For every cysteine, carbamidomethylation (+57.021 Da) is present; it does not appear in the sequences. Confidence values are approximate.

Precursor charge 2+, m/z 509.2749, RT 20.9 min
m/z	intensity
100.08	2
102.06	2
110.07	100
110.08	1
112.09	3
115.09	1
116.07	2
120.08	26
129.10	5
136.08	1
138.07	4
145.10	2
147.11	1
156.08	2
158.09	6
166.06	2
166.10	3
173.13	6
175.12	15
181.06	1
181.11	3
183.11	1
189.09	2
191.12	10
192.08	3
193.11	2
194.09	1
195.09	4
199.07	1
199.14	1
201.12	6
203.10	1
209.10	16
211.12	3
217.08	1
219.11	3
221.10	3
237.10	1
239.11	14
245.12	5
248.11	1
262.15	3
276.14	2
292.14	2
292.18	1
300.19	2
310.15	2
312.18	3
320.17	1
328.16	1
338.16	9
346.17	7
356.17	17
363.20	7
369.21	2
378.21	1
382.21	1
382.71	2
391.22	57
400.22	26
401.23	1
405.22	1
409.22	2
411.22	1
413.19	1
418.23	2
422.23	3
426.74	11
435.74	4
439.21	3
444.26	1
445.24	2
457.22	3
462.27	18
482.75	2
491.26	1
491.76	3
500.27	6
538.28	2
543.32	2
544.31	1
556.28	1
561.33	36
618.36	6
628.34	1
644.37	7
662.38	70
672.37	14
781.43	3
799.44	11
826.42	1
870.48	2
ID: FAHTVVTSR, 99%
Modifications: none; Formula: C45H72N14O13; Theoretical neutral mass: 1016.5403 Da; Precursor error: -5.0 ppm; From protein: Inter-alpha-trypsin inhibitor heavy chain H4 (ITIH4, Q14624); Species: Homo sapiens
Peaks accounted for: {"immonium H": 110.07, "immonium R-NH3": 112.09, "immonium F": 120.08, "y1-NH3": 158.09, "TV-CO internal": 173.13, "y1": 175.12, "AH-CO internal": 181.11, "TV-H2O internal": 183.11, "TS internal": 189.09, "a2": 191.12, "VV internal": 199.14, "TV internal": 201.12, "AH internal": 209.10, "HT-CO internal": 211.12, "b2": 219.11, "HT-H2O internal": 221.10, "HT internal": 239.11, "y2-NH3": 245.12, "y2": 262.15, "TVV internal": 300.19, "b3-H2O": 338.16, "y3-NH3": 346.17, "b3": 356.17, "y3": 363.20, "y7-H2O^2": 391.22, "y7^2": 400.22, "AHTV internal": 409.22, "y8-H2O^2": 426.74, "y8^2": 435.74, "b4-H2O": 439.21, "y4-H2O": 444.26, "y4-NH3": 445.24, "b4": 457.22, "y4": 462.27, "precursor-H2O^2": 500.27, "b5-H2O": 538.28, "y5-H2O": 543.32, "y5-NH3": 544.31, "b5": 556.28, "y5": 561.33, "y6-H2O": 644.37, "y6": 662.38, "y7-H2O": 781.43, "y7": 799.44, "y8": 870.48}

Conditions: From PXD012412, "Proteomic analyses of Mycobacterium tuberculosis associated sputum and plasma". Organisms in this study: Mycobacterium tuberculosis and Homo sapiens. Proteins digested by filter-aided sample preparation (FASP) with trypsin; shotgun LC-MS/MS on an Ultimate 3000 nano-LC coupled to a Q Exactive mass spectrometer, data-dependent acquisition. Experimental condition: material: blood plasma; extract: FASP tryptic digest. Digestion protease: trypsin. Spectra from Q Exactive, fragmentation method HCD.